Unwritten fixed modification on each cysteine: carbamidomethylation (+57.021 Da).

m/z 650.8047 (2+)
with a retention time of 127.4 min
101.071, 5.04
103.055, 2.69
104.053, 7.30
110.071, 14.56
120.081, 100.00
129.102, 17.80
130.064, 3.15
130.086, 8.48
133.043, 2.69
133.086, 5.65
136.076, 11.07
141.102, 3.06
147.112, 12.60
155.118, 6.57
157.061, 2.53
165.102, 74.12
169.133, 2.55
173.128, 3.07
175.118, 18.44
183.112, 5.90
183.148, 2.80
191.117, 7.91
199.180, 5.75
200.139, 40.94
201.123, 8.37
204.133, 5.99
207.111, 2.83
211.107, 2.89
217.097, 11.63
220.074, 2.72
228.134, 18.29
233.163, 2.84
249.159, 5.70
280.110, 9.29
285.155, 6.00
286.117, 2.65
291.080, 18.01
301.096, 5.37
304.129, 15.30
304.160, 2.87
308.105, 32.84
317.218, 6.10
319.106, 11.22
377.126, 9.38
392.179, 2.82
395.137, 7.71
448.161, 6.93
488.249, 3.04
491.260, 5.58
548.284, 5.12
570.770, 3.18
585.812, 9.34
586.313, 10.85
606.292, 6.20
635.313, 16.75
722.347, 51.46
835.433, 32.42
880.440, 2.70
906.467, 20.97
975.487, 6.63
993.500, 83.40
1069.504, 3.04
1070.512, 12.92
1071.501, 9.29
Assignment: FCSALSSMLER [99%]
Elemental formula: C54H89N15O18S2 | Monoisotopic mass: 1299.5951 Da | Error: -0.2 ppm | Matched intensity: 53% | Bonds covered: 8 of 10
What each peak is: 104.053: imm M; 120.081: imm F; 133.043: imm C(cam); 173.128: internal-LS-CO; 175.118: y1; 183.112: internal-LS-H2O; 201.123: internal-LS; 280.110: a2; 301.096: internal-CSA-H2O; 304.160: y2; 308.105: b2; 319.106: internal-CSA; 377.126: b3-H2O; 395.137: b3; 448.161: b4-H2O; 488.249: y9-H2O++; 548.284: y4; 635.313: y5; 722.347: y6; 835.433: y7; 906.467: y8; 975.487: y9-H2O; 993.500: y9

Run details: Sample source (organism): Homo sapiens. Experimental condition: strain: K562; treatment: none (nuclear proteome); extract: nuclear extract, FASP digest; method: label-free, SAX fractionation; fraction: SAX pH 6. Protease used: trypsin. Fragment ions were generated by HCD.